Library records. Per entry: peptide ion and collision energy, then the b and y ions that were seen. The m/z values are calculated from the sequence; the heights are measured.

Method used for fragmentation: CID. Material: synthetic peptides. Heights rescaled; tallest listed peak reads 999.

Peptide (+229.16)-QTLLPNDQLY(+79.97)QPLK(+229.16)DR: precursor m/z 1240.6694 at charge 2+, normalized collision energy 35
358.229	50	b1
459.276	130	b2
572.361	430	b3
647.404	80	y3
685.445	919	b4
760.488	10	y4
782.497	10	b5
849.924	30	y11^2
857.541	310	y5
896.540	60	b6
898.451	70	y12^2
954.993	60	y13^2
985.599	100	y6
1011.567	999	b7
1062.059	80	y15^2
1096.100	30	b14^2
1139.626	80	b8
1153.614	360	b15^2
1228.629	40	y7
1252.710	30	b9
1341.713	40	y8
1469.771	110	y9
1495.740	80	b10
1584.798	50	y10
1623.798	180	b11
1698.841	410	y11
1795.894	410	y12
1833.935	40	b13
1908.978	90	y13

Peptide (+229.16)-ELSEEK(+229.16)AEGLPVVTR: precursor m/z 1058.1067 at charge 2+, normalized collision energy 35
359.213	150	b1
375.235	40	y3
471.274	10	y9^2
472.297	120	b2
474.303	10	y4
559.329	100	b3
571.356	480	y5
623.358	30	b7^2
649.903	300	y10^2
684.440	80	y6
687.879	30	b8^2
688.371	330	b4
714.425	270	y11^2
716.390	200	b9^2
741.462	999	y7
772.932	460	b10^2
778.946	90	y12^2
817.414	310	b5
821.459	90	b11^2
822.462	170	y13^2
870.504	490	y8
879.004	899	y14^2
920.527	210	b13^2
941.541	310	y9
971.051	180	b14^2
1174.672	280	b6
1245.709	260	b7
1298.799	390	y10
1374.752	839	b8
1427.842	270	y11
1431.773	240	b9
1544.857	649	b10
1556.885	100	y12
1641.910	20	b11
1643.917	260	y13
1740.978	120	b12
1757.001	170	y14
1840.047	90	b13
1941.094	200	b14

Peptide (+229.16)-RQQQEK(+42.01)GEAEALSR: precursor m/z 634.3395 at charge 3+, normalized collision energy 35
257.669	30	b2^2
262.151	30	y2
321.698	40	b3^2
375.235	40	y3
385.727	70	b4^2
386.271	50	b1
446.272	370	y4
450.248	370	b5^2
501.764	30	y9^2
514.330	40	b2
535.301	320	b6^2
563.812	300	b7^2
575.315	130	y5
628.333	260	b8^2
642.388	30	b3
646.352	270	y6
663.852	240	b9^2
728.373	999	b10^2
758.374	10	y13^2
763.892	919	b11^2
770.447	40	b4
775.394	110	y7
820.434	330	b12^2
832.416	539	y8
863.950	230	b13^2
899.490	190	b5
1002.521	240	y9
1069.595	20	b6
1131.564	50	y10
1259.623	10	y11

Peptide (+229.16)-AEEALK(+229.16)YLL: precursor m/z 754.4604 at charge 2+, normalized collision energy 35
301.207	40	b1
430.250	100	b2
550.839	509	b6^2
559.292	150	b3
630.330	110	b4
632.371	649	b7^2
688.913	999	b8^2
743.414	80	b5
765.507	100	y4
878.591	80	y5
949.628	160	y6
1078.671	120	y7
1100.672	10	b6
1207.714	90	y8

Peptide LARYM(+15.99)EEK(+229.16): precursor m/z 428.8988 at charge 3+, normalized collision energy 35
185.128	80	b2
253.163	30	y2^2
317.684	40	y3^2
326.168	290	b5^2
341.230	170	b3
376.276	999	y1
390.689	300	b6^2
391.202	270	y4^2
455.210	739	b7^2
472.733	90	y5^2
504.293	80	b4
505.318	360	y2
550.784	849	y6^2
586.303	669	y7^2
634.361	230	y3
651.328	110	b5
780.371	50	b6
781.396	30	y4

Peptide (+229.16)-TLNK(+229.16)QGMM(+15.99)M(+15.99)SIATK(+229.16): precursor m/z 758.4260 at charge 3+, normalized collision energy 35
376.276	333	y1
444.302	166	b2
477.323	500	y2
521.777	333	y7^2
548.361	999	y3
550.845	166	b6^2
616.365	666	b7^2
661.445	333	y4
689.883	500	b8^2
748.477	500	y5
806.917	166	b10^2
863.459	333	b11^2
895.512	166	y6
898.977	333	b12^2
915.603	166	b4

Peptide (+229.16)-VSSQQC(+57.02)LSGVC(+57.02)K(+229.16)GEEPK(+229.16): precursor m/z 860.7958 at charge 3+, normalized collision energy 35
301.689	63	y3^2
329.239	116	b1
376.276	95	y1
416.271	84	b2
473.328	673	y2
503.303	63	b3
573.350	95	y6^2
602.371	105	y3
631.361	116	b4
653.365	221	y7^2
702.900	74	y8^2
731.414	305	y4
759.420	147	b5
774.926	252	y10^2
788.435	242	y5
831.468	137	y11^2
896.976	210	b12^2
911.484	210	y12^2
919.451	126	b6
925.487	105	b13^2
975.513	189	y13^2
990.008	589	b14^2
1032.535	137	b7
1039.542	74	y14^2
1054.529	999	b15^2
1083.058	179	y15^2
1103.056	32	b16^2
1119.567	116	b8
1126.574	599	y16^2
1145.693	53	y6
1176.588	337	b9
1275.656	116	b10
1305.724	105	y7
1435.687	32	b11
1461.814	42	y9
1548.846	42	y10
1821.960	11	y12

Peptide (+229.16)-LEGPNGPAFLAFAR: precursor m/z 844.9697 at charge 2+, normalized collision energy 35
343.254	240	b1
393.224	30	y3
446.756	10	y8^2
464.262	60	y4
472.297	569	b2
529.318	220	b3
577.346	90	y5
626.371	20	b4
724.414	60	y6
740.414	200	b5
795.451	10	y7
797.435	220	b6
892.504	160	y8
894.488	10	b7
949.525	190	y9
965.525	210	b8
1063.568	40	y10
1112.594	170	b9
1160.621	340	y11
1217.643	999	y12
1225.678	120	b10
1296.715	110	b11
1346.685	410	y13
1443.783	50	b12
1514.820	140	b13

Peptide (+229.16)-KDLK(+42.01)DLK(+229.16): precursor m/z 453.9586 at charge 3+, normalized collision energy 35
302.697	20	y3^2
376.276	589	y1
378.744	999	b4^2
387.750	260	y4^2
436.258	549	b5^2
444.292	90	y5^2
473.292	50	b2
489.360	250	y2
492.800	979	b6^2
586.376	260	b3
604.387	899	y3
756.482	20	b4

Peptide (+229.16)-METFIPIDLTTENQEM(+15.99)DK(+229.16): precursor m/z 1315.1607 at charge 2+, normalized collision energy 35
376.276	50	y1
490.253	110	b2
491.303	30	y2
591.301	200	b3
638.338	20	y3
738.369	639	b4
767.381	20	y4
851.453	999	b5
895.439	10	y5
946.480	30	y14^2
948.506	30	b6
1009.482	70	y6
1061.590	80	b7
1138.525	30	y7
1176.617	370	b8
1239.572	60	y8
1289.701	40	b9
1340.620	80	y9
1390.749	140	b10
1453.704	260	y10
1491.797	10	b11
1568.731	80	y11
1620.839	60	b12
1681.815	10	y12
1734.882	30	b13
1778.868	709	y13
1862.941	20	b14
1891.952	60	y14
1991.983	30	b15

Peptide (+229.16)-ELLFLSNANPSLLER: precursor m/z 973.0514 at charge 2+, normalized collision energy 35
304.162	20	y2
359.213	360	b1
414.732	10	y7^2
417.246	70	y3
472.297	470	b2
530.330	50	y4
585.381	789	b3
607.330	20	y11^2
617.362	50	y5
714.414	599	y6
732.449	819	b4
828.457	310	y7
845.533	669	b5
899.495	240	y8
932.565	280	b6
1013.537	280	y9
1046.608	160	b7
1100.569	999	y10
1117.646	300	b8
1213.654	769	y11
1231.688	569	b9
1328.741	20	b10
1360.722	889	y12
1415.773	90	b11
1473.806	400	y13
1528.857	80	b12
1586.890	300	y14
1641.941	60	b13
1770.984	190	b14

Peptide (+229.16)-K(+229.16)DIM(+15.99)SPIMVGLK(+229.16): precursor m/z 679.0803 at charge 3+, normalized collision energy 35
351.731	466	b2^2
376.276	400	y1
408.273	133	b3^2
481.791	133	b4^2
489.360	333	y2
493.817	200	y7^2
525.307	266	b5^2
546.381	999	y3
573.833	133	b6^2
630.375	733	b7^2
645.450	533	y4
695.896	466	b8^2
745.430	599	b9^2
773.940	266	b10^2
776.490	466	y5
830.483	200	b11^2
889.574	67	y6
986.627	266	y7
1073.659	67	y8